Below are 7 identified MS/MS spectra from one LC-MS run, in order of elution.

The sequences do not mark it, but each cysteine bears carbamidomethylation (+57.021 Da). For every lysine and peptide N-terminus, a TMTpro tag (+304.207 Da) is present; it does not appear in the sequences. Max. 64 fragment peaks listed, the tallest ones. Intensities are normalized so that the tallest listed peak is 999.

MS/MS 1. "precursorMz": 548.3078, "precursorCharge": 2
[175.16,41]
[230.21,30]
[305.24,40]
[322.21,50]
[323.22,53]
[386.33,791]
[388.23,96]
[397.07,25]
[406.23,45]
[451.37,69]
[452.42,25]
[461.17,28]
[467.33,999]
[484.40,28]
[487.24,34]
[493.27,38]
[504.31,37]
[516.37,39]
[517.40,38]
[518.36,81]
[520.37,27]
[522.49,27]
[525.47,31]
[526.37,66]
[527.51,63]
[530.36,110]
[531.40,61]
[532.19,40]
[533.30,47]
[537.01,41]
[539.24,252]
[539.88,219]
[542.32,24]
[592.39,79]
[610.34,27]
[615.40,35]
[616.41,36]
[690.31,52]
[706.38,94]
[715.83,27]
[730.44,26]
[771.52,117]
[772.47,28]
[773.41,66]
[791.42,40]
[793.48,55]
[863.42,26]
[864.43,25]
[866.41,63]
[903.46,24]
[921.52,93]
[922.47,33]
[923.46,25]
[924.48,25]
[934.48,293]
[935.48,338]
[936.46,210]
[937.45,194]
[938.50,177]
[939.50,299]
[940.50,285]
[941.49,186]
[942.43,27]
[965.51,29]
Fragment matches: 175.16 -> y1 +R | 504.31 -> y4 +NSQ | 690.31 -> y6 +SV | 406.23 -> b1 +T | 493.27 -> b2 +S | 592.39 -> b3 +V | 706.38 -> b4 +N | 793.48 -> b5 +S | 921.52 -> b6 +Q | 487.24 -> y4-NH3 | 903.46 -> b6-H2O | 539.24 -> p-H2O++ | 922.47 -> b6 isotope
Proposed peptides:
- TSVNSQR, probable, 90%
Error: +0.5 ppm; Bond coverage: 6 of 6; Source protein: Origin recognition complex subunit 4 (Orc4, Q6P9Z8); Measured neutral mass: 1094.601 Da

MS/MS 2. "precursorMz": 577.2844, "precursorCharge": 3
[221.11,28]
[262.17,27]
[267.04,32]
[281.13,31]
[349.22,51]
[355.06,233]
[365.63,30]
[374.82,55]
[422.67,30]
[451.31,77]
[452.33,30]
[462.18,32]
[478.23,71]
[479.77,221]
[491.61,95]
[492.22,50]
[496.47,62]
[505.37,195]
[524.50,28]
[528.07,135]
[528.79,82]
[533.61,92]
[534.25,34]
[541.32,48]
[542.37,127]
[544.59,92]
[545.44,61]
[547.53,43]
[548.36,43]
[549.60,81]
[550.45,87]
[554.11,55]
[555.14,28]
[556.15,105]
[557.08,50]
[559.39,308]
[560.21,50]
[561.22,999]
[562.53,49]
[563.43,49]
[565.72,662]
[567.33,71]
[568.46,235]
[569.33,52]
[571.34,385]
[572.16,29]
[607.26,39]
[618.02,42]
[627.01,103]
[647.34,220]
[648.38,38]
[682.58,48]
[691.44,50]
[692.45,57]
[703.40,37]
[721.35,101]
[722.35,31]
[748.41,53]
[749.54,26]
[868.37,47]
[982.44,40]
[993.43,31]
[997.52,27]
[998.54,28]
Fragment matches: 262.17 -> y2 +SR | 349.22 -> y3 +S | 478.23 -> y4 +E | 607.26 -> y5 +E | 721.35 -> y6 +N | 868.37 -> y7 +M[Oxidation] | 982.44 -> y8 +N | 491.61 -> y8++ | 542.37 -> y9++ +T | 647.34 -> b4 | 748.41 -> b5 +T | 627.01 -> b9++ | 505.37 -> b2 or b7++ | 571.34 -> p-H2O+++ | 648.38 -> b4 isotope | 722.35 -> y6 isotope | 749.54 -> b5 isotope
Proposed peptides:
- TVAATNM[Oxidation]NEESSR, secure, 99%
Error: +2.3 ppm; Bond coverage: 8 of 12; Measured neutral mass: 1728.831 Da

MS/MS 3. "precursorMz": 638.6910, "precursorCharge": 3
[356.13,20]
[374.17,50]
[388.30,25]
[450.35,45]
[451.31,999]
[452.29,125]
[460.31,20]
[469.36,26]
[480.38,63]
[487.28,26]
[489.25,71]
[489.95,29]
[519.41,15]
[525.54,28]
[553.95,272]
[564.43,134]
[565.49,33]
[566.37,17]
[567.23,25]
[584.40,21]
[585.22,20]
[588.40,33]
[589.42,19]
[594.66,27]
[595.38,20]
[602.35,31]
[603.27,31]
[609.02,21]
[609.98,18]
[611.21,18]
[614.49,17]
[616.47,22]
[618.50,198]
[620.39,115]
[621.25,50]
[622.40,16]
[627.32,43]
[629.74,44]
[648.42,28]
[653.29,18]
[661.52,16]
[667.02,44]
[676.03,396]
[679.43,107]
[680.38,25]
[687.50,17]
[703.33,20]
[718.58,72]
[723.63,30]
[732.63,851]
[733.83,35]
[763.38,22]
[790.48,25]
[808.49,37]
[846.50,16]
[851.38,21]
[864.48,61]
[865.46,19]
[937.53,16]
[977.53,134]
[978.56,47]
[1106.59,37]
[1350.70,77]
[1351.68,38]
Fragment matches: 451.31 -> y1 +K | 564.43 -> y2 +I | 679.43 -> y3 +D | 808.49 -> y4 +E | 937.53 -> y5 +E | 469.36 -> y5++ | 648.42 -> b3 +TLE | 763.38 -> b4 +D | 864.48 -> b5 +T | 977.53 -> b6 +L | 489.25 -> b6++ | 1106.59 -> b7 +E | 553.95 -> b7++ | 618.50 -> b8++ +E | 1350.70 -> b9 +D | 676.03 -> b9++ | 732.63 -> b10++ +I | 790.48 -> y4-H2O | 480.38 -> b6-H2O++ | 620.39 -> a3 | 452.29 -> y1 isotope | 565.49 -> y2 isotope | 680.38 -> y3 isotope | 865.46 -> b5 isotope | 978.56 -> b6 isotope | 1351.68 -> b9 isotope
Proposed peptides:
- TLEDTLEEDIK, secure, 99%
Error: +1.1 ppm; Bond coverage: 8 of 10; Source protein: Spectrin repeat containing nuclear envelope protein 1 (Syne1, A0ABK0LEP2); Measured neutral mass: 1913.051 Da

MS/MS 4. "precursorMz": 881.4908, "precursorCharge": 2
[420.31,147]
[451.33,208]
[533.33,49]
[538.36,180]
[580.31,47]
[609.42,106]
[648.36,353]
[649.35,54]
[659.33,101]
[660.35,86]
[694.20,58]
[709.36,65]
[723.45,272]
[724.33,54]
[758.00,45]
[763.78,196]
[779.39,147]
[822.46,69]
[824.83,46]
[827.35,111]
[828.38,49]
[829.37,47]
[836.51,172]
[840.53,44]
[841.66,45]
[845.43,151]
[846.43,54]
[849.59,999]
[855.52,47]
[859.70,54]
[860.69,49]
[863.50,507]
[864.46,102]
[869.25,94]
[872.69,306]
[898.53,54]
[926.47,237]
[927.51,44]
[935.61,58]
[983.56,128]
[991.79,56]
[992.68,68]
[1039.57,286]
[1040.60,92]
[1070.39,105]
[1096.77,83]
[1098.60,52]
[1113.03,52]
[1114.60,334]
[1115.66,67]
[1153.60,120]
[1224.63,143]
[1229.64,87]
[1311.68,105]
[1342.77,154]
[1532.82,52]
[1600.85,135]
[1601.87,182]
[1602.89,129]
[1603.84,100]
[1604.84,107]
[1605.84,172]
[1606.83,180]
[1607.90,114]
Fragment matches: 451.33 -> y1 +K | 538.36 -> y2 +S | 609.42 -> y3 +A | 723.45 -> y4 +N | 836.51 -> y5 +I | 983.56 -> y6 +F | 1114.60 -> y7 +M | 1229.64 -> y8 +D | 1342.77 -> y9 +L | 420.31 -> b1 +D | 533.33 -> b2 +L | 648.36 -> b3 +D | 779.39 -> b4 +M | 926.47 -> b5 +F | 1039.57 -> b6 +I | 1153.60 -> b7 +N | 1224.63 -> b8 +A | 1311.68 -> b9 +S | 898.53 -> a5 | 872.69 -> p-H2O++ | 649.35 -> b3 isotope | 724.33 -> y4 isotope | 927.51 -> b5 isotope | 1040.60 -> b6 isotope | 1115.66 -> y7 isotope
Proposed peptides:
- DLDMFINASK, secure, 99%
Error: +2.4 ppm; Bond coverage: 9 of 9; Source protein: Attractin (Atrn, Q99J86); Measured neutral mass: 1760.967 Da

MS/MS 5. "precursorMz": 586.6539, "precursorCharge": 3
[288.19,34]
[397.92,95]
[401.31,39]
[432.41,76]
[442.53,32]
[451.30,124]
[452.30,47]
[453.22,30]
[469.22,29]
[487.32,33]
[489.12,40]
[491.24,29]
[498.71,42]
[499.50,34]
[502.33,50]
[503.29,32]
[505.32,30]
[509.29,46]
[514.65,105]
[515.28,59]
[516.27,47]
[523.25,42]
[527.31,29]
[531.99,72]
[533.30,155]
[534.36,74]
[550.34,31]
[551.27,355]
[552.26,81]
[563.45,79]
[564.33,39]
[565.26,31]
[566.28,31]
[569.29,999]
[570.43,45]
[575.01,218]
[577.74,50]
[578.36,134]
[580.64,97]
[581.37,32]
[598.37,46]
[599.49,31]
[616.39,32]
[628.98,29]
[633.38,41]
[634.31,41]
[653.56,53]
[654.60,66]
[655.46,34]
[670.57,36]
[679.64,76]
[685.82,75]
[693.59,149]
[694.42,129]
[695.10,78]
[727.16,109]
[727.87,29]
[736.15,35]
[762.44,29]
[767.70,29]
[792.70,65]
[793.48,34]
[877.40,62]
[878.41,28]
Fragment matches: 533.30 -> y9++ | 693.59 -> b3 +FQL | 397.92 -> b4++ +T | 727.16 -> b10-H2O++
Proposed peptides:
- FQLTSDEMTLLR, probable, 90%
Error: +2.5 ppm; Bond coverage: 2 of 11; Source protein: Conserved oligomeric Golgi complex subunit 6 (Cog6, Q68FP9); Measured neutral mass: 1756.940 Da

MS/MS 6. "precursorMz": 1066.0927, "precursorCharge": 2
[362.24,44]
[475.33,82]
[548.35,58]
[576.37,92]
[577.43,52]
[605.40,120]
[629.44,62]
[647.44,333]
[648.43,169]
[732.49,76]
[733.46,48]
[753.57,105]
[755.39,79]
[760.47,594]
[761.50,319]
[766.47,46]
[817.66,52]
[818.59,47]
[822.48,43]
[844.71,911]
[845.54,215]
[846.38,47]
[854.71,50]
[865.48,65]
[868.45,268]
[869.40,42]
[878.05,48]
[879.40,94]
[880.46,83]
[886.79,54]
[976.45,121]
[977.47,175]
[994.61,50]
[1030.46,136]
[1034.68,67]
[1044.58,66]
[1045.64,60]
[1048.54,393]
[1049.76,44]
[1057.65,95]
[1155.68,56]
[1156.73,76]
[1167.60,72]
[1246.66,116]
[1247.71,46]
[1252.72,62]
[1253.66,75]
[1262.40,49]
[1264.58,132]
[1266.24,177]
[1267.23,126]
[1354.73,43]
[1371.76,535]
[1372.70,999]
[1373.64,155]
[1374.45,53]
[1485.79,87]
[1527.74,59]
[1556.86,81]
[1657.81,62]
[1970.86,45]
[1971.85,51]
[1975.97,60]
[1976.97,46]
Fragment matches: 879.40 -> y7 | 976.45 -> y8 +P | 1371.76 -> y12 | 362.24 -> b1 +G | 475.33 -> b2 +L | 576.37 -> b3 +T | 647.44 -> b4 +A | 760.47 -> b5 +I | 1155.68 -> b9 | 1252.72 -> b10 +P | 1354.73 -> y12-NH3 | 629.44 -> b4-H2O | 548.35 -> a3 | 732.49 -> a5 | 648.43 -> b4 isotope | 761.50 -> b5 isotope
Proposed peptides:
- GLTAIPANLPETMTEIR, probable, 90%
Error: +1.4 ppm; Bond coverage: 7 of 16; Measured neutral mass: 2130.171 Da

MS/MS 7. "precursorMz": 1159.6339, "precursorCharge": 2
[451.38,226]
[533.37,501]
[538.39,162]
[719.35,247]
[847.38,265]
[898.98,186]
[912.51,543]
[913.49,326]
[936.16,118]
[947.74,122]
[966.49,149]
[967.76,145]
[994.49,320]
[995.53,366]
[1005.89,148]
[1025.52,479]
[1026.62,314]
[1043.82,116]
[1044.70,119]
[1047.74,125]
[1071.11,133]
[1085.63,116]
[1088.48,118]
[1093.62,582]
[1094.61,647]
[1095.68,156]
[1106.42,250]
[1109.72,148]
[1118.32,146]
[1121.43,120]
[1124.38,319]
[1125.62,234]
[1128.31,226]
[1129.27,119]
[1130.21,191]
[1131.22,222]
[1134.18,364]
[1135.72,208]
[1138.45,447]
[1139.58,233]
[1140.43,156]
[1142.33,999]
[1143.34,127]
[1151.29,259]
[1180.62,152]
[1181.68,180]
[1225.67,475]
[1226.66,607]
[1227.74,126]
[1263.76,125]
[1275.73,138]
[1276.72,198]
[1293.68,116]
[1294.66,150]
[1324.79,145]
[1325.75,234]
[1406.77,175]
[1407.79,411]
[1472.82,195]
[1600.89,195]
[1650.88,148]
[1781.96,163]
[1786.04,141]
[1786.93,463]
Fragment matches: 451.38 -> y1 +K | 538.39 -> y2 +S | 912.51 -> y5 +NEM | 1025.52 -> y6 +L | 1138.45 -> y7 +L | 1225.67 -> y8 +S | 1324.79 -> y9 +V | 1786.04 -> y13 | 533.37 -> b2 +LD | 719.35 -> b4 +GE | 847.38 -> b5 +Q | 994.49 -> b6 +F | 1093.62 -> b7 +V | 1180.62 -> b8 +S | 1293.68 -> b9 +L | 1406.77 -> b10 +L | 1275.73 -> b9-H2O | 1276.72 -> b9-NH3 | 966.49 -> a6 | 913.49 -> y5 isotope | 1026.62 -> y6 isotope | 1139.58 -> y7 isotope
Proposed peptides:
- LDGEQFVSLLNEMSK, secure, 99%
Error: +2.1 ppm; Bond coverage: 10 of 14; Source protein: ATP-binding cassette, subfamily A (ABC1), member 8a (Abca8a, D3ZCF8); Measured neutral mass: 2317.253 Da

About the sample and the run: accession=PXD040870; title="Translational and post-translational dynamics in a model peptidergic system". The specimen is from Rattus norvegicus. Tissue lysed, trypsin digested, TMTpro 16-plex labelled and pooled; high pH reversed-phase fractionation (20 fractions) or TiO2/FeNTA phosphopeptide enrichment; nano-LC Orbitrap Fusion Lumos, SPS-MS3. Sample details: strain: Sprague Dawley; material: supraoptic nucleus (neuronal cell bodies); group: treatments mixed within TMT plex: control and 48 h water deprivation; fraction: 12. Peptides were produced with trypsin as the protease. Spectra were acquired by CID fragmentation; the instrument was Orbitrap Fusion Lumos. The fragment scans are low resolution (about ±0.5 m/z).